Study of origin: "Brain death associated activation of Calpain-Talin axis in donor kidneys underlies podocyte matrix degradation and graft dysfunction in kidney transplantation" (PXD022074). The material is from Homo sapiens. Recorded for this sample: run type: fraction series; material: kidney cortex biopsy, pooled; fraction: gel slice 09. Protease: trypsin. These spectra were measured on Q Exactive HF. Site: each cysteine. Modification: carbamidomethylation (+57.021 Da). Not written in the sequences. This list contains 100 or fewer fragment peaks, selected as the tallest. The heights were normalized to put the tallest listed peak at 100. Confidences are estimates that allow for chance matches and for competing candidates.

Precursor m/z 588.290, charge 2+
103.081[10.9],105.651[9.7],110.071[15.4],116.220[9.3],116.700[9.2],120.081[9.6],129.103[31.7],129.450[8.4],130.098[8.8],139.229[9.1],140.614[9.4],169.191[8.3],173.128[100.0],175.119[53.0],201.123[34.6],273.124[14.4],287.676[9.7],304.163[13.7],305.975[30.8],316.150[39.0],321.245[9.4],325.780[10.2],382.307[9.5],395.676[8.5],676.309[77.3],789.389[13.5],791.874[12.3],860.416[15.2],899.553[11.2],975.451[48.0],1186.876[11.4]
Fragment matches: y1 +R (175.119) | y2 +E (304.163) | y5 +GWE (676.309) | y6 +L (789.389) | y8 +DA (975.451) | b2 +SL (201.123) | b3 +D (316.150) | a2 (173.128)
Potential peptides:
- SLDALGWEER [0.99]
Calculated mass: 1174.5619 Da
Intensity explained: 57%
Cleavages seen: 6 of 9
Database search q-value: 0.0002
Taxon: Homo sapiens
Order taken from the database: S1-L2, G6-E8